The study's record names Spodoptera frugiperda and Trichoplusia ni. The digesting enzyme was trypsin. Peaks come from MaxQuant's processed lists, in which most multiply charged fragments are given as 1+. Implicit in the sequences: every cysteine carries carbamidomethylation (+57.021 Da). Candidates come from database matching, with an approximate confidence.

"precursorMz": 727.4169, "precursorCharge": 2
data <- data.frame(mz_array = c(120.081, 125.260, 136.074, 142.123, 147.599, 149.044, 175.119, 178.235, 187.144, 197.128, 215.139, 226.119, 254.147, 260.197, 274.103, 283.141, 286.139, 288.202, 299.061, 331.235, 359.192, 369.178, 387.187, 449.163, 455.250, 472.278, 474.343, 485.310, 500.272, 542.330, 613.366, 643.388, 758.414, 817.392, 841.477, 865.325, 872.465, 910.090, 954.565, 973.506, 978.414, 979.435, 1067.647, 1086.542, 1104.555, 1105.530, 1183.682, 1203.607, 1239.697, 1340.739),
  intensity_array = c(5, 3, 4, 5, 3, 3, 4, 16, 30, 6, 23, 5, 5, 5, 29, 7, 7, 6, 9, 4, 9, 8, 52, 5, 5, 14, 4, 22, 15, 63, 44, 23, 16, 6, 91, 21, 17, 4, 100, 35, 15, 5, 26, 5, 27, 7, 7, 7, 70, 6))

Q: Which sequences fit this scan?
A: LTGDILDLAGPQLK
Confidence in the match: confident

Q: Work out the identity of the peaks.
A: 260.197 y2 | 485.310 y4 | 542.330 y5 | 954.565 y9 | 1067.647 y10 | 1239.697 y12 | 1340.739 y13 | 215.139 b2 | 387.187 b4 | 500.272 b5 | 841.477 b8 | 197.128 b2-H2O | 254.147 b3-H2O | 369.178 b4-H2O | 187.144 a2 | 359.192 a4 | 472.278 a5 | 226.119 internal PQ | 274.103 internal TGD | 283.141 internal GPQ | 286.139 internal GDI